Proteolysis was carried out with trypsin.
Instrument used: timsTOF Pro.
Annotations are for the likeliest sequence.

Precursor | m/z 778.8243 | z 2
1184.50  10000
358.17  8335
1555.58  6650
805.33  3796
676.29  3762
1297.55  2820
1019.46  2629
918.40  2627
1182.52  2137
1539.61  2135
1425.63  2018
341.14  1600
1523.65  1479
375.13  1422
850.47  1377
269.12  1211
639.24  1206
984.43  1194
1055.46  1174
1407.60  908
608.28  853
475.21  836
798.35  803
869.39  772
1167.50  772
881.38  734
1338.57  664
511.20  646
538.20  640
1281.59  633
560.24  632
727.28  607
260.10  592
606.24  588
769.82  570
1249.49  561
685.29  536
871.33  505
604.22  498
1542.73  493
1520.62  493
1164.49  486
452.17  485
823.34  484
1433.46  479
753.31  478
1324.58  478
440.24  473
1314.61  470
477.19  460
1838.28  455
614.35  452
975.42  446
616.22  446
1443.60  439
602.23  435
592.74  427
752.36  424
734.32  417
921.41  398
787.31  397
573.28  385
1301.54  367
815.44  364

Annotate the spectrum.
676.29 [y6]; 805.33 [y7 +E]; 918.40 [y8 +L]; 1019.46 [y9 +T]; 1182.52 [y10 +Y]; 1297.55 [y11 +D]; 1425.63 [y12 +Q]; 260.10 [b2 +MQ]; 375.13 [b3 +D]; 538.20 [b4 +Y]; 639.24 [b5 +T]; 881.38 [b7 +LE]; 787.31 [y7-H2O]; 1407.60 [y12-H2O]; 734.32 [b6-H2O]; 1249.49 [b11-H2O]; 769.82 [precursor-H2O++]

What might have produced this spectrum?
MQDYTLEAEEGRD
Assignment confidence: firm

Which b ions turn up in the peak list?
b2, b3, b4, b5 and b7.

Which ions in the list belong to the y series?
y6, y7, y8, y9, y10, y11 and y12.

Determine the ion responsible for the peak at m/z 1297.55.
Peak at m/z 1297.55, assigned y11: the last 11 residues (DYTLEAEEGRD), charge 1+.

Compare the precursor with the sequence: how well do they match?
The error is -7.7 ppm, given a calculated m/z of 778.8303.